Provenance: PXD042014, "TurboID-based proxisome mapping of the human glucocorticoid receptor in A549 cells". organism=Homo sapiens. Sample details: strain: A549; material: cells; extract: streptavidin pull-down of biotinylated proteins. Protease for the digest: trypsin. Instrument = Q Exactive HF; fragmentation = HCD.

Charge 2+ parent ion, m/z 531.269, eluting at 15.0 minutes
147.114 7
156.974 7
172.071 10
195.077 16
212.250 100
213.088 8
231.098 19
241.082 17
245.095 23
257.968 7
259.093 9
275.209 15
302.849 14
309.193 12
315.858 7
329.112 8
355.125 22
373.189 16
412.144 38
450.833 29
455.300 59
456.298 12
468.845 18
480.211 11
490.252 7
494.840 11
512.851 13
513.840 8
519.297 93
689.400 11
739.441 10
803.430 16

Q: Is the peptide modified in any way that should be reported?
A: Yes. To report: oxidation on M7.

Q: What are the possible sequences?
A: EENGIPM[Oxidation]KK, 99%

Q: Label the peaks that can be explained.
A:
y1: 147.114
y2: 275.209
y4: 519.297
y6: 689.400
b2: 259.093
y4-CH4SO: 455.300
b2-H2O: 241.082
b3-H2O: 355.125
b4-H2O: 412.144
a2: 231.098
internal PM[Oxidation]K: 373.189

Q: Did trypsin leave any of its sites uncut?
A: No cut occurred after K8, so the count is 1.

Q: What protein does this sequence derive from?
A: Inorganic pyrophosphatase 2, mitochondrial (PPA2, Q9H2U2), residues 74 to 82.